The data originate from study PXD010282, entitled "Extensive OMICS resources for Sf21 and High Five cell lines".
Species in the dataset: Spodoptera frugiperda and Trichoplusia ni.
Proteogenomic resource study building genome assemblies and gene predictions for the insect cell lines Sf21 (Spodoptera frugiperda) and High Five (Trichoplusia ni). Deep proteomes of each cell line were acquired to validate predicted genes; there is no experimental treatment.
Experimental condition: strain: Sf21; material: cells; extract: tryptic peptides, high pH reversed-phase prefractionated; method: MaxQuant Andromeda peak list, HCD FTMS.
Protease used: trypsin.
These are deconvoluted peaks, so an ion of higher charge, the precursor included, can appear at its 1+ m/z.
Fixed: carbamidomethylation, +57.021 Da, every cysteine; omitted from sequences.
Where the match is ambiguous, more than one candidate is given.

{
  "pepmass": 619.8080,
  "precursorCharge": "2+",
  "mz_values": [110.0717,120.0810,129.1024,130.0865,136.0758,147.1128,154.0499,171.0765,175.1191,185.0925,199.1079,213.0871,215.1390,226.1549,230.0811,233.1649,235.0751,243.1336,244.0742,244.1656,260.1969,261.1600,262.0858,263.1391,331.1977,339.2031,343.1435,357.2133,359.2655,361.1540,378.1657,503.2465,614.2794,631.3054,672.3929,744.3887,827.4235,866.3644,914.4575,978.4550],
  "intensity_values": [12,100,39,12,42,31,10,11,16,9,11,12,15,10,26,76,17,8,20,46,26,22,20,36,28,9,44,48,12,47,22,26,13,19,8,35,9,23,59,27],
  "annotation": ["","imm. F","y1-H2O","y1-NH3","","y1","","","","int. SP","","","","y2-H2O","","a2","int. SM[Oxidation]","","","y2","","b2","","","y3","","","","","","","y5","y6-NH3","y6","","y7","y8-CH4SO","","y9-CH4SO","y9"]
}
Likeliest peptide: LFSM[Oxidation]LQGDSPK 99%
Elemental formula: C54H87N13O18S
Calculated mass: 1237.6013 Da
Precursor error: +0.1 ppm
Matched intensity: 55%
Bonds covered: 7 of 10
Measured neutral mass: 1237.601 Da
Residues the ladder does not order: L1-F2, S3-M4, G7-D8